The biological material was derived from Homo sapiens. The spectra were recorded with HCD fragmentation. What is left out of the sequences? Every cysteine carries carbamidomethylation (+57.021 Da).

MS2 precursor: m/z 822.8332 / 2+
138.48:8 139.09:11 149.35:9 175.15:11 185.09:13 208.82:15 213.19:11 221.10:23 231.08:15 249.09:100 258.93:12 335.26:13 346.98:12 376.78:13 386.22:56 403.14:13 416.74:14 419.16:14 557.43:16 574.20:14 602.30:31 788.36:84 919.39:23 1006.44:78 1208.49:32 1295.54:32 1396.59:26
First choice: M[Oxidation]TTSSDSMGETDNPR [0.99]
Formula: C61H101N19O30S2; Monoisotopic mass: 1643.6403 Da; Precursor error: +7.0 ppm; Matched intensity: 75%; From protein: Proto-oncogene c-Rel (REL, Q04864); Position in protein: 499-513; Protein's organism: Homo sapiens; Neutral mass: 1643.652 Da; Residues whose order the peaks leave open: M1-T2, S5-D6, G9-E10, T11-D12, N13-R15
Annotated peaks: y3 (386.22); y5 (602.30); y7 (788.36); y8 (919.39); y9 (1006.44); y11 (1208.49); y12 (1295.54); y13 (1396.59); b2 (249.09); b2-CH4SO (185.09); b2-H2O (231.08); b4-H2O (419.16); a2 (221.10)